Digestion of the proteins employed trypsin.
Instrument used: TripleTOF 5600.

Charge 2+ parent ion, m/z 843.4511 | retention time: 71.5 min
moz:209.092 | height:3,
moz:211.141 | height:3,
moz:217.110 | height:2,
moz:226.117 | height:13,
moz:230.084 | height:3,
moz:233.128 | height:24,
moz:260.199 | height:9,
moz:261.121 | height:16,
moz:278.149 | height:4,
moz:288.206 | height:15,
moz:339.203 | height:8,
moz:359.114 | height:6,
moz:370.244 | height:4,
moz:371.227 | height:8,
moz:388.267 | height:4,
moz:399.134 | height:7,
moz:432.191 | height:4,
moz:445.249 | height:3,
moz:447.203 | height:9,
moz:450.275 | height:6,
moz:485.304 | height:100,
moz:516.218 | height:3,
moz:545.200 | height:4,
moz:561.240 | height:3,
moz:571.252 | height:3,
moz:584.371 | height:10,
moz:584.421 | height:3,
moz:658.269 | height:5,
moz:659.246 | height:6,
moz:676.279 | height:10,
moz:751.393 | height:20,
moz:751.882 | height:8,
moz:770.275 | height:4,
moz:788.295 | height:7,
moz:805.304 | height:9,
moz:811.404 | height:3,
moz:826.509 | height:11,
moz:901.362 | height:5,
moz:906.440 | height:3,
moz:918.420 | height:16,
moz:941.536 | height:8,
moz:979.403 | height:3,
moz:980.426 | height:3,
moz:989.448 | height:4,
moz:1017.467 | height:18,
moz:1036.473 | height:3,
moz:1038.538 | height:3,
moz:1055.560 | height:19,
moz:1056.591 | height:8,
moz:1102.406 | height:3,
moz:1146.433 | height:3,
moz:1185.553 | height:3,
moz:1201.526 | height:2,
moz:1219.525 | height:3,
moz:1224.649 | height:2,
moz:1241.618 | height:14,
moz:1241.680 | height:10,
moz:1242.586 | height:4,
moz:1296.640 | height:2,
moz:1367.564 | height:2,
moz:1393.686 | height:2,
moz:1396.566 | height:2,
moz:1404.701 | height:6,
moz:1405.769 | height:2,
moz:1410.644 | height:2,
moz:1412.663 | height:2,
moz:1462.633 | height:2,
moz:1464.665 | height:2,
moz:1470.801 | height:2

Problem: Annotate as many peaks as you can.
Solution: 260.199 is y2+, 339.203 is PQI internal, 370.244 is y3-H2O+, 371.227 is y3-NH3+, 445.249 is b4+, 447.203 is PYW internal, 485.304 is y4+, 545.200 is WNDE internal, 584.371 is y5+, 676.279 is PYWND internal, 751.393 is y12++, 826.509 is y7+, 941.536 is y8+, 989.448 is b8+, 1038.538 is y9-NH3+, 1055.560 is y9+, 1224.649 is y10-NH3+, 1241.680 is y10+, 1404.701 is y11+

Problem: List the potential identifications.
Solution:
  ALPYWNDEIVPQIK - 0.99

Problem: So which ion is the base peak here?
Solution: The ion y4+ accounts for m/z 485.304: the last 4 residues (PQIK), charge 1+.

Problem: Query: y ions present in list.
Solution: y2, y4, y5, y7, y8, y9, y10, y11 and y12.

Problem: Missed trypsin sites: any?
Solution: Zero missed sites.